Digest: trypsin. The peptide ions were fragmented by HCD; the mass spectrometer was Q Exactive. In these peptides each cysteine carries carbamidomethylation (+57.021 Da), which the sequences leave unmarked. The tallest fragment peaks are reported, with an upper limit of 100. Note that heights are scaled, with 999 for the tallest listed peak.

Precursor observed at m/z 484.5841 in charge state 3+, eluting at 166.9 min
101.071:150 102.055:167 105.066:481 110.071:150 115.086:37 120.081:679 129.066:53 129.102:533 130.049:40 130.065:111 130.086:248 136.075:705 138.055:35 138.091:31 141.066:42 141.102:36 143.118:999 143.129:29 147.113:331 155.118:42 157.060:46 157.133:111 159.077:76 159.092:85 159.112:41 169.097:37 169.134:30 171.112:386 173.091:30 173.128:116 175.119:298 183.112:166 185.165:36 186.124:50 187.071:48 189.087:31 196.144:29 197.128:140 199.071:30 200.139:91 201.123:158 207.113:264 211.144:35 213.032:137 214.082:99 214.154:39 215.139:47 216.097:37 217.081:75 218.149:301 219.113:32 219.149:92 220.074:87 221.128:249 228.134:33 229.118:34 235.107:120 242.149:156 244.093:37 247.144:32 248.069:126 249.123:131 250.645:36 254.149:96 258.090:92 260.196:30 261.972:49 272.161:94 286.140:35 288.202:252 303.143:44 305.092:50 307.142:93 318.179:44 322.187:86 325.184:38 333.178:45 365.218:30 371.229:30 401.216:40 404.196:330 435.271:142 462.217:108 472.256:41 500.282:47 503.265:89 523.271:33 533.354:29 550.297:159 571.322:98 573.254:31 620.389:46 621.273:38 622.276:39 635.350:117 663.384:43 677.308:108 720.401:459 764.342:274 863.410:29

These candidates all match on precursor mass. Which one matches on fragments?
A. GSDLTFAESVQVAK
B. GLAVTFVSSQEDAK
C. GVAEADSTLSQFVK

B
b and y ions matched in the spectrum: 3 for A, 9 for B and 3 for C.

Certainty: 0.99
Peak identities:
| m/z | ion |
|---|---|
| 101.071 | imm. Q |
| 102.055 | imm. E |
| 120.081 | imm. F |
| 129.102 | y1-H2O |
| 130.086 | y1-NH3 |
| 143.118 | a2 |
| 147.113 | y1 |
| 171.112 | b2 |
| 200.139 | y2-H2O |
| 201.123 | y2-NH3 |
| 214.154 | a3 |
| 218.149 | y2 |
| 242.149 | b3 |
| 254.149 | int(AVT-H2O) |
| 272.161 | int(AVT) |
| 333.178 | y3 |
| 462.217 | y4 |
| 571.322 | b6-H2O |
| 573.254 | y5-NH3 |
| 677.308 | y6 |
| 764.342 | y7 |
| 863.410 | y8 |